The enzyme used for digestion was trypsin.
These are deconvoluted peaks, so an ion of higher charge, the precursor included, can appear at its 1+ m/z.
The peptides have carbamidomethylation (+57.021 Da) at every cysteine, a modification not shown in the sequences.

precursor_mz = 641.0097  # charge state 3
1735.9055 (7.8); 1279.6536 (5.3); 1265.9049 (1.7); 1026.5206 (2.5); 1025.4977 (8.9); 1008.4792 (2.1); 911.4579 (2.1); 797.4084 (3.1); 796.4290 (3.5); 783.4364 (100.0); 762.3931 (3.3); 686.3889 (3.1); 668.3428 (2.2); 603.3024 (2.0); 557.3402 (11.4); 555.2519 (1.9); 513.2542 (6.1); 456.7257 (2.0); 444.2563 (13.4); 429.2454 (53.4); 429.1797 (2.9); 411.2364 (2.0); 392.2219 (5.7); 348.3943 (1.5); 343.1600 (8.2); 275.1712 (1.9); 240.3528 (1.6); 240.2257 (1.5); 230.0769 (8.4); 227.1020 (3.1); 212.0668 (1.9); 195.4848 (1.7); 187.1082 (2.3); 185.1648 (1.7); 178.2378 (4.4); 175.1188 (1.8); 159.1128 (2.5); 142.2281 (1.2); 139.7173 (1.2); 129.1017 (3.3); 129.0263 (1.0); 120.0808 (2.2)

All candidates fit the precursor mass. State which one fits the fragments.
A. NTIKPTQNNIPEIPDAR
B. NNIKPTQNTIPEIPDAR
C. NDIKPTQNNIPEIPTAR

NDIKPTQNNIPEIPTAR, listed as C.

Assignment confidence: 99%
Interpreted peaks:
175.1188 y1+
212.0668 b2-H2O+
227.1020 internal PE
230.0769 b2+
343.1600 b3+
392.2219 y7++
444.2563 y4+
513.2542 b9++
555.2519 internal PTQNN
557.3402 y5+
686.3889 y6+
783.4364 y7+
797.4084 b7+
911.4579 b8+
1008.4792 b9-NH3+
1025.4977 b9+